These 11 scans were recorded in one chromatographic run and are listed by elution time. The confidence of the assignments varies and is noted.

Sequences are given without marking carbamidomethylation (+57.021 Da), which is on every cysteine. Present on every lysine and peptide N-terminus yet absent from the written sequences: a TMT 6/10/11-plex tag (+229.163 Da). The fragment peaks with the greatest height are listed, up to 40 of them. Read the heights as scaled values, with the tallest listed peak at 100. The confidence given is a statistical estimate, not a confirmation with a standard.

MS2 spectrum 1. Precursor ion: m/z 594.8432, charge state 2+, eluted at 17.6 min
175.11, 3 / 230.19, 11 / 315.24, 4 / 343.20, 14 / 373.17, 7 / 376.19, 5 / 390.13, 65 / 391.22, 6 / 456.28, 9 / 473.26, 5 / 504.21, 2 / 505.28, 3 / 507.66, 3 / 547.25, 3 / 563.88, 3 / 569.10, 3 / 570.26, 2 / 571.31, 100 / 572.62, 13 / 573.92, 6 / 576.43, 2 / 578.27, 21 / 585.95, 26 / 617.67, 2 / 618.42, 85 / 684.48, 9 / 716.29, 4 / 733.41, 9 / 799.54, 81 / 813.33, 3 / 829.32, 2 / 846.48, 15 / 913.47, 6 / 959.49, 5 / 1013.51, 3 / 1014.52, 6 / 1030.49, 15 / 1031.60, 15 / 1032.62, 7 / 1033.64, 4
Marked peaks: 175.11 -> y1, 390.13 -> y3, 505.28 -> y4, 618.42 -> y5, 733.41 -> y6, 846.48 -> y7, 343.20 -> b1, 456.28 -> b2, 571.31 -> b3, 684.48 -> b4, 799.54 -> b5, 913.47 -> b6, 1014.52 -> b7, 373.17 -> y3-17, 716.29 -> y6-17, 829.32 -> y7-17, 315.24 -> a1, 585.95 -> parent-18(2+), 391.22 -> y3 iso1
Leading candidate: LLDIDNTR
Confidence: confident
Precursor error: +0.5 ppm
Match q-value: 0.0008
Taxon: Homo sapiens
Specificity: one end was not made by the enzyme

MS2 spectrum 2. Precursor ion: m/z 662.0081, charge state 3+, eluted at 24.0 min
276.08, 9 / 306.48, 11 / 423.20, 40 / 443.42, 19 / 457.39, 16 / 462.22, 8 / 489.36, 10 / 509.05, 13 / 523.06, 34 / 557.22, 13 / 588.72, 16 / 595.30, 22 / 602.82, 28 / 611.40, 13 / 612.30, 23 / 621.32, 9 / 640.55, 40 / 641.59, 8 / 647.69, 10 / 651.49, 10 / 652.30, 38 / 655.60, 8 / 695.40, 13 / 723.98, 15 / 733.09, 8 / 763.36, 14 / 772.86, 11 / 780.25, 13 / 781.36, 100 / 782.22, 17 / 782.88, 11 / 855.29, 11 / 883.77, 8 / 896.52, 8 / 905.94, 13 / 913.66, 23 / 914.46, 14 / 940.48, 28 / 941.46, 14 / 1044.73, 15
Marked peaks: 276.08 -> y2, 423.20 -> y3, 595.30 -> y5, 652.30 -> y6, 780.25 -> y7, 940.48 -> y8, 612.30 -> b3, 913.66 -> b6, 457.39 -> b6(2+), 1044.73 -> b7, 523.06 -> b7(2+), 602.82 -> b8(2+), 695.40 -> b10(2+), 723.98 -> b11(2+), 781.36 -> b12(2+), 855.29 -> b13(2+), 905.94 -> b14(2+), 896.52 -> b6-17 or b14-18(2+), 914.46 -> b6 iso1, 941.46 -> y8 iso1
Leading candidate: RIIPGFMCQGGDFTR
Confidence: confident
Precursor error: +0.2 ppm
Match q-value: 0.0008
Specificity: one end was not made by the enzyme

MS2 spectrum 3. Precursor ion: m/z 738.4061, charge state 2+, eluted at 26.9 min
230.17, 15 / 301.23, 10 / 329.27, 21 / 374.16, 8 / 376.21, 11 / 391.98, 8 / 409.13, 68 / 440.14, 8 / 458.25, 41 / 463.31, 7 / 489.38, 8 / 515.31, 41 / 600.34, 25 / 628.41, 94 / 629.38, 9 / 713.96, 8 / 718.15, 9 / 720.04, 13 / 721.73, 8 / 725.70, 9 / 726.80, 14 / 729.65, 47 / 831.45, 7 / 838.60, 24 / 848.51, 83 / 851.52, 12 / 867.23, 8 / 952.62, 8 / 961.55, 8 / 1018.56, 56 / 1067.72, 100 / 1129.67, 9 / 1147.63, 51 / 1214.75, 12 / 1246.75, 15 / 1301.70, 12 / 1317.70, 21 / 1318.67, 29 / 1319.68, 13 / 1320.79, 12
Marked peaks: 409.13 -> y3, 376.21 -> y6(2+), 848.51 -> y7, 961.55 -> y8, 1018.56 -> y9, 1147.63 -> y10, 329.27 -> b1, 458.25 -> b2, 515.31 -> b3, 628.41 -> b4, 838.60 -> b6, 952.62 -> b7, 1067.72 -> b8, 1214.75 -> b9, 1301.70 -> b10, 831.45 -> y7-17, 1129.67 -> y10-18, 301.23 -> a1, 600.34 -> a4, 729.65 -> parent-18(2+), 629.38 -> b4 iso1
Leading candidate: VEGLPINDFSR
Confidence: confident
Precursor error: -0.4 ppm
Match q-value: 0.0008
Taxon: Homo sapiens
Specificity: one end was not made by the enzyme

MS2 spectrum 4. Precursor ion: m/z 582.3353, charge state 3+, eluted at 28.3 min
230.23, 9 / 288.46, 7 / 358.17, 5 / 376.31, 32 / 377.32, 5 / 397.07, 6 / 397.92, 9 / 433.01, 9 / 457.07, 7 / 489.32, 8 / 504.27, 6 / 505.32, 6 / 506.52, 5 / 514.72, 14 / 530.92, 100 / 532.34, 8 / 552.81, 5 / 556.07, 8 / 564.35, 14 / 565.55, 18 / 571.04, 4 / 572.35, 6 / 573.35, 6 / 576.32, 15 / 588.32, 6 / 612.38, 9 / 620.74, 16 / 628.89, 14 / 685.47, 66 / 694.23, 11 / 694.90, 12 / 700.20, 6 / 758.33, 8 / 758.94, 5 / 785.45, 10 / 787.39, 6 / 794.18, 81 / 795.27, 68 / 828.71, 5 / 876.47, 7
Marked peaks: 376.31 -> y1, 489.32 -> y2, 588.32 -> y3, 694.23 -> y10(2+), 457.07 -> b2, 556.07 -> b3, 794.18 -> b5, 397.92 -> b5(2+), 433.01 -> b6(2+), 514.72 -> b7(2+), 628.89 -> b9(2+), 685.47 -> b10(2+), 700.20 -> y4-17, 576.32 -> parent-18(3+), 377.32 -> y1 iso1
Leading candidate: QVVESAYEVIK, carrying a sodium ion in place of a proton (+21.982 Da) at an undetermined site
Confidence: fairly confident
Close rivals: QVIDAERQAEK [doubtful]
Different peptides fit this precursor.
Taxon: Homo sapiens

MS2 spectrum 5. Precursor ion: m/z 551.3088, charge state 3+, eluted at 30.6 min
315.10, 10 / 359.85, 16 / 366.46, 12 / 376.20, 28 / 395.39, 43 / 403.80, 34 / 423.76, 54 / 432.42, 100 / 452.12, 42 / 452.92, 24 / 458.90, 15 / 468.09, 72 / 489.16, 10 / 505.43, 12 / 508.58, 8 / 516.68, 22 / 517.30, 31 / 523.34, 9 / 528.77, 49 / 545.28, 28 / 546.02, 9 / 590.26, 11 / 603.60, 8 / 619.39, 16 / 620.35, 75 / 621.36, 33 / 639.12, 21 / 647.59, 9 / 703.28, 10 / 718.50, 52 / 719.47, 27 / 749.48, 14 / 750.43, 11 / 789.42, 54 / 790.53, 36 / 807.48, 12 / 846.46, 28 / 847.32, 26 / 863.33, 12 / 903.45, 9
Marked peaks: 376.20 -> y1, 523.34 -> y2, 620.35 -> y3, 749.48 -> y4, 403.80 -> y5(2+), 863.33 -> y6, 432.42 -> y6(2+), 468.09 -> y7(2+), 647.59 -> y10(2+), 619.39 -> b3, 718.50 -> b4, 789.42 -> b5, 395.39 -> b5(2+), 846.46 -> b6, 423.76 -> b6(2+), 903.45 -> b7, 452.12 -> b7(2+), 516.68 -> b8(2+), 458.90 -> y7-18(2+), 639.12 -> b10(2+) or y10-17(2+), 545.28 -> parent-18(3+), 621.36 -> y3 iso1, 719.47 -> b4 iso1
Leading candidate: EFLVAGGED[Dehydrated]FK
Confidence: fairly confident
Precursor error: +1.4 ppm
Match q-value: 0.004
Taxon: Homo sapiens

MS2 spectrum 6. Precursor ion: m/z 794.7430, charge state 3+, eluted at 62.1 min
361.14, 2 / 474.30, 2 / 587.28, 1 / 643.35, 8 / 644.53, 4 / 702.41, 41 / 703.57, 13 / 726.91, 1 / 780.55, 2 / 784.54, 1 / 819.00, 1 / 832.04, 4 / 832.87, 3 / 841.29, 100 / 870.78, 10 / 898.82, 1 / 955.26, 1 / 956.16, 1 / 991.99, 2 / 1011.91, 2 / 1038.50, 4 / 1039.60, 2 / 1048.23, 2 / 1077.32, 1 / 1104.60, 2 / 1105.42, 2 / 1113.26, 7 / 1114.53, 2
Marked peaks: 643.35 -> y6, 780.55 -> y7, 841.29 -> y16(2+), 1011.91 -> y19(2+), 361.14 -> b1, 474.30 -> b2, 702.41 -> b4, 870.78 -> b14(2+), 1048.23 -> b18(2+), 1104.60 -> b19(2+), 832.04 -> y16-18(2+), 644.53 -> y6 iso1, 703.57 -> b4 iso1
Leading candidate: MLLDPMGGIVMTNDGNAILR with a sodium ion in place of a proton (+21.982 Da) (unlocalised)
Confidence: tentative

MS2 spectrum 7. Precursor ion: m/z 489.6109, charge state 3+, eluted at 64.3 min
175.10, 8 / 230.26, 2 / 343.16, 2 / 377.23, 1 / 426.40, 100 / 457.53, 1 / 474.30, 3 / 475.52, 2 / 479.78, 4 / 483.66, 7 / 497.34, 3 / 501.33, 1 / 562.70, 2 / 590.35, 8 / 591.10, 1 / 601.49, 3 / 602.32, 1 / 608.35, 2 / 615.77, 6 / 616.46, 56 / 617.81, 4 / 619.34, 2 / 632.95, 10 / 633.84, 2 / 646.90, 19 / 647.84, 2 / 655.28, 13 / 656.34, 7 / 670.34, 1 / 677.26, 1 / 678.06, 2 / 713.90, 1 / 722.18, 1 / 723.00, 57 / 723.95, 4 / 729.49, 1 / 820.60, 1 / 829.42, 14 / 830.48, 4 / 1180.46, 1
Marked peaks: 175.10 -> y1, 474.30 -> y3, 426.40 -> y6(2+), 616.46 -> b4, 729.49 -> b5, 497.34 -> b7(2+), 590.35 -> b8(2+), 646.90 -> b9(2+)
Leading candidate: LASDLLEWIR and a sodium ion in place of a proton (+21.982 Da), position not fixed by the fragments
Confidence: fairly confident

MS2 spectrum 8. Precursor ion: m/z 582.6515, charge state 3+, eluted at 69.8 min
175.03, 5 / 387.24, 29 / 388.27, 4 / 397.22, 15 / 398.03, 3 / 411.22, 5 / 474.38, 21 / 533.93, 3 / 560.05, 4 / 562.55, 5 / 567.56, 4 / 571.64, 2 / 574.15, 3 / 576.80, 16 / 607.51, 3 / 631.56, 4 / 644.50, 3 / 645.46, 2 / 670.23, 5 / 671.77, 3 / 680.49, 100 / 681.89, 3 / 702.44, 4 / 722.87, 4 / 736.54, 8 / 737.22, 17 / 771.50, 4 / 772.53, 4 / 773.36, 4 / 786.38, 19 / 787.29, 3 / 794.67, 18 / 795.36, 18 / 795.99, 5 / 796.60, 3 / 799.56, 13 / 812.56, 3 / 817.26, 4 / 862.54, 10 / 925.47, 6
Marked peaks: 175.03 -> y1, 387.24 -> y3, 812.56 -> y6, 925.47 -> y7, 702.44 -> y11(2+), 670.23 -> b4, 680.49 -> b9(2+), 737.22 -> b10(2+), 786.38 -> b11(2+), 795.36 -> y6-17, 576.80 -> parent-18(3+), 388.27 -> y3 iso1
Leading candidate: INVNEIFYDLVR with a sodium ion in place of a proton (+21.982 Da) (unlocalised)
Confidence: fairly confident

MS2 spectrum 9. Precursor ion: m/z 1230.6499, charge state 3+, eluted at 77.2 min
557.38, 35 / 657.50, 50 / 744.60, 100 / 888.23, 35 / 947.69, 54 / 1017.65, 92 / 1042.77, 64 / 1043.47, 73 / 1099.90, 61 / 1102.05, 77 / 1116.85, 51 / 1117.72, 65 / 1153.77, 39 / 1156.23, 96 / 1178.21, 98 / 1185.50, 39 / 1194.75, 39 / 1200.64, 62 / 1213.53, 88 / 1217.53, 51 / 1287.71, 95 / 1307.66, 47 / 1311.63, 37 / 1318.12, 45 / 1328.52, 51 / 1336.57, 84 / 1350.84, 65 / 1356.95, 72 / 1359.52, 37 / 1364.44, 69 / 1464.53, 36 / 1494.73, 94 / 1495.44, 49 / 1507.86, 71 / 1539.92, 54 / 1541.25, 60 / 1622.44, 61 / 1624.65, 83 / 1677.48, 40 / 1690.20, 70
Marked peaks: 657.50 -> y4, 744.60 -> y5, 1213.53 -> y9, 1350.84 -> y10, 1042.77 -> y16(2+), 1099.90 -> y17(2+), 1156.23 -> y18(2+), 1336.57 -> y21(2+), 1017.65 -> b7, 1116.85 -> y8 or b8
Leading candidate: LVGEFLEVTCINPTFICDHPQIMSPLAK selected as M+2
Confidence: tentative
Close rivals: LVGEFLEVTCIN[Deamidated]PTFICDHPQIMSPLAK selected as M+1 [doubtful]
A deamidated peptide is hard to tell from a heavier isotope of the unmodified one.
Taxon: Homo sapiens

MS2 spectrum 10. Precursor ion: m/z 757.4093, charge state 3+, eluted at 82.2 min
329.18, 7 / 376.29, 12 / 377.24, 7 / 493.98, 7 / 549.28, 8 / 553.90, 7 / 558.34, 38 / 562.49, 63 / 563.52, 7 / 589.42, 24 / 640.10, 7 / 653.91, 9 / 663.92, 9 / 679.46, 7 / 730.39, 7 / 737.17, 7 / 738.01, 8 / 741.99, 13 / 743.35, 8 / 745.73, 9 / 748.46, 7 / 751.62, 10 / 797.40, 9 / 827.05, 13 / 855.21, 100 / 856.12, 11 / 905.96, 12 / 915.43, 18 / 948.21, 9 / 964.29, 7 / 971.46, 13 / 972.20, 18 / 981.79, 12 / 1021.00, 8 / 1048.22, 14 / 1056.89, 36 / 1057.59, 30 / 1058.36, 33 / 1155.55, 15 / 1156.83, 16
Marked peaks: 376.29 -> y1, 562.49 -> y2, 964.29 -> y6, 558.34 -> y7(2+), 915.43 -> y14(2+), 971.46 -> y15(2+), 329.18 -> b1, 1155.55 -> b9, 653.91 -> b10(2+), 797.40 -> b13(2+), 855.21 -> b14(2+), 948.21 -> b15(2+), 905.96 -> y14-18(2+), 738.01 -> y10(2+) or b12-18(2+), 751.62 -> parent-18(3+), 563.52 -> y2 iso1
Leading candidate: VLGILAMIDEGETDWK plus a sodium ion in place of a proton (+21.982 Da), site not determined
Confidence: tentative

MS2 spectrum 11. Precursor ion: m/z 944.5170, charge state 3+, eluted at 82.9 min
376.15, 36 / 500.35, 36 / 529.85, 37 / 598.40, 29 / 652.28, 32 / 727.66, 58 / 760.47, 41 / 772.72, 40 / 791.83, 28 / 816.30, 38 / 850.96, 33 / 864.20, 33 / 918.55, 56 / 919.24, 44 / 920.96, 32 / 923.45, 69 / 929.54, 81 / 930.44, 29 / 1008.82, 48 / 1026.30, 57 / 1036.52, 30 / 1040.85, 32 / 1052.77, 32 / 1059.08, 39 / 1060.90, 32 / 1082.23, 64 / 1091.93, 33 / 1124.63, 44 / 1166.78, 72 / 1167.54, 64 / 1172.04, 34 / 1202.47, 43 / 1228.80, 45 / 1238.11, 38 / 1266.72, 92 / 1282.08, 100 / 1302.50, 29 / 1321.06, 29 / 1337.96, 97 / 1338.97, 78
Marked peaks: 376.15 -> y1, 652.28 -> y3, 923.45 -> y15(2+), 1036.52 -> y17(2+), 1166.78 -> y19(2+), 1202.47 -> y20(2+), 1238.11 -> y21(2+), 500.35 -> b4, 760.47 -> b6, 864.20 -> b15(2+), 1026.30 -> b19(2+), 1172.04 -> b21(2+), 1228.80 -> b22(2+)
Leading candidate: AGAAPYVQAFDSLLAGPVAEYLK plus a sodium ion in place of a proton (+21.982 Da), site not determined
Confidence: tentative

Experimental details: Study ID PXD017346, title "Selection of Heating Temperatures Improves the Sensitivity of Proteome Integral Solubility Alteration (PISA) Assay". Sample from Homo sapiens. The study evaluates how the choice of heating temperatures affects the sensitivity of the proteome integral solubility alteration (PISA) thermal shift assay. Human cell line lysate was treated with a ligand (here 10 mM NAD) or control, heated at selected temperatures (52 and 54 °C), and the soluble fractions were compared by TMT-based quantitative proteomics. Sample details: material: cell line lysate. Cleaved with trypsin. Instrument: Orbitrap Fusion (fragmentation by CID). Fragment m/z values are accurate only to about 0.5.